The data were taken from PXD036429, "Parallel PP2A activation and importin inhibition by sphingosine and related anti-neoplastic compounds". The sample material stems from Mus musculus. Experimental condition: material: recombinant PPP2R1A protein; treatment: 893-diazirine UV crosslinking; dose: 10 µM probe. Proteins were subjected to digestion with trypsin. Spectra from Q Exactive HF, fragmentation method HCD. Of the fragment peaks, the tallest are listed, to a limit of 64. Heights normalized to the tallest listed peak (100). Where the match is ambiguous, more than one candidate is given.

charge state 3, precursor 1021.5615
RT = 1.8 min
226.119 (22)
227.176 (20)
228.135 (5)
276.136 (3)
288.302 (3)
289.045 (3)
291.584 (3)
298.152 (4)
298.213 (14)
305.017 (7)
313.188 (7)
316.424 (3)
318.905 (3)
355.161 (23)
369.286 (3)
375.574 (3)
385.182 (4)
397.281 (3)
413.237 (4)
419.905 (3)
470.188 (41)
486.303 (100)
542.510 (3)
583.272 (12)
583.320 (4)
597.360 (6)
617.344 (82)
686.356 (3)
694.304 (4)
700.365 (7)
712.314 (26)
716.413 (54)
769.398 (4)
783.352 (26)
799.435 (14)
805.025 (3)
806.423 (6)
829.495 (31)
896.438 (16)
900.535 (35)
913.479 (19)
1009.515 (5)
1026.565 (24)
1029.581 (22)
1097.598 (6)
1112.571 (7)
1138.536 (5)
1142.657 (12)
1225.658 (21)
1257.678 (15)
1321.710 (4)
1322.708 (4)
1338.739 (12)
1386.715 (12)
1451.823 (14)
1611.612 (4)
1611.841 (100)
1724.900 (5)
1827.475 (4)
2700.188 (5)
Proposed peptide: LLAVEACVNIAQLLPQEDLEALVMPTLR - confident
Mods: none
Formula: C136H232N34O41S2
Monoisotopic mass: 3061.6556 Da
Protein match: Serine/threonine-protein phosphatase 2A 65 kDa regulatory subunit A alpha isoform (Ppp2r1a, Q76MZ3)
Observed mass: 3061.663 Da
Order taken from the database: E5-A6, P15-Q16, P25-R28
Ion assignments:
ion	m/z
y4	486.303
y5 +M	617.344
y6 +V	716.413
y7 +L	829.495
y8 +A	900.535
y9 +E	1029.581
y10 +L	1142.657
y11 +D	1257.678
y12 +E	1386.715
y14 +PQ	1611.841
y14^2	806.423
y15 +L	1724.900
b2 +LL	227.176
b3 +A	298.213
b4 +V	397.281
b6 +EA	597.360
b7 +C	700.365
b8 +V	799.435
b9 +N	913.479
b10 +I	1026.565
b11 +A	1097.598
b12 +Q	1225.658
b13 +L	1338.739
b14 +L	1451.823
b13-17	1321.710
a4	369.286
int. PQ	226.119
int. NI	228.135
int. IAQ	313.188
int. PQE	355.161
int. LAVE	413.237
int. PQED	470.188
int. PQEDL	583.272
int. PQEDLE	712.314
b13-17+i	1322.708